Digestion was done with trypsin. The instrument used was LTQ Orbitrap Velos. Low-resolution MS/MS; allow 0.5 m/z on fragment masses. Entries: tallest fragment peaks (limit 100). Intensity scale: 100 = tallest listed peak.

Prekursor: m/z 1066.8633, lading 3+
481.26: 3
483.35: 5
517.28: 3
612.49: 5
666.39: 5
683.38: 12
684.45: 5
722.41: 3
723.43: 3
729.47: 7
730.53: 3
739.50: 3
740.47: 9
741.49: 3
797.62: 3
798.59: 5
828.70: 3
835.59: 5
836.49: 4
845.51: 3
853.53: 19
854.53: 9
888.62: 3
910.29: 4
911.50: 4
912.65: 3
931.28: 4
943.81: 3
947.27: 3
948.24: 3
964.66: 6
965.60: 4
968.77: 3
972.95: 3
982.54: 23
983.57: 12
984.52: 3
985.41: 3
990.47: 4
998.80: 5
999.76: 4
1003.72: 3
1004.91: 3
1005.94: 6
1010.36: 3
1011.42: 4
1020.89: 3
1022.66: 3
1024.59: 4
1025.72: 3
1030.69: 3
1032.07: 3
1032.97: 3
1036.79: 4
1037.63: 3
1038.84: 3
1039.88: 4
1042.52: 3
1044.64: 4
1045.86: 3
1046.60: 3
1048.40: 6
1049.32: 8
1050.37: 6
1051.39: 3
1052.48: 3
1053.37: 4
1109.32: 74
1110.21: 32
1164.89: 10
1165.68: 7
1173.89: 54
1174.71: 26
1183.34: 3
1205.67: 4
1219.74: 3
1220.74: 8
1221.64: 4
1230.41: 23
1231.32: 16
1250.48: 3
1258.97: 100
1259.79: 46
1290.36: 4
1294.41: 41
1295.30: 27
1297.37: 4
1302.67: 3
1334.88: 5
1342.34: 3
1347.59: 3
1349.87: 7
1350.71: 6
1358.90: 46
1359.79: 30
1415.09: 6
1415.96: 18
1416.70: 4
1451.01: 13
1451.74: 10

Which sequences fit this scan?
  GQIAIEAGLEPLADLLWNEPSHDPDVEAAK (almost certain)

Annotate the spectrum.
483.35 → b(5)
517.28 → y(5)
666.39 → b(7)-NH3
683.38 → b(7)
684.45 → b(7) isotope
722.41 → b(8)-H2O
729.47 → y(7)
730.53 → y(7) isotope
740.47 → b(8)
741.49 → b(8) isotope
853.53 → b(9)
982.54 → b(10)
983.57 → b(10) isotope
1109.32 → y(20)++
1173.89 → y(21)++
1230.41 → y(22)++
1258.97 → y(23)++
1294.41 → y(24)++
1358.90 → y(25)++
1451.01 → y(27)++

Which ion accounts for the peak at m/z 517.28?
What appears at m/z 517.28 is y(5), namely the last 5 residues (VEAAK), charge 1+.

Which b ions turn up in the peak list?
b5, b7, b8, b9 and b10.

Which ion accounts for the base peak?
The peak at m/z 1258.97 is assigned to y(23)++, which represents the last 23 residues (GLEPLADLLWNEPSHDPDVEAAK), charge 2+.

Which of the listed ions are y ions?
y5, y7, y20, y21, y22, y23, y24, y25 and y27.